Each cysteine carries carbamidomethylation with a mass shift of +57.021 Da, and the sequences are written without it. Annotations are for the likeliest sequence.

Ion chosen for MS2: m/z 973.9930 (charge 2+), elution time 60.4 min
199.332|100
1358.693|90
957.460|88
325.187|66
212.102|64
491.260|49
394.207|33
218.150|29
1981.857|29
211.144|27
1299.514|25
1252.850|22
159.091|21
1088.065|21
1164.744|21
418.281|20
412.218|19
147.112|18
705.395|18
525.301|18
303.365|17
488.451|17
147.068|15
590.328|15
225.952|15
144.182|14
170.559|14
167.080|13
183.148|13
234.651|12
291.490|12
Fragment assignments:
1358.693 y_13-64
325.187 b_3
491.260 y_4
218.150 y_2
211.144 b_2
159.091 imm(W)
412.218 internal PNLS
147.112 y_1
705.395 b_7-18
525.301 b_5
590.328 y_5
183.148 a_2
Match: LPNLSPTM(ox)ETGTVVSWAK - 85%
Elemental formula: C86H139N21O28S | Theoretical neutral mass: 1945.9819 Da | Error: -5.4 ppm | Explained intensity: 41% | Bond coverage: 7 of 17 | Observed mass: 1945.971 Da | Residues the ladder does not order: L1-P2, L4-S5, P6-V13, S15-W16

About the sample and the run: Derived from Schistosoma mansoni. The sample: material: esophageal fragment of adult worm; time: adult, 45 days after mouse infection. Protease for the digest: trypsin. Mass spectrometer used: Q Exactive HF.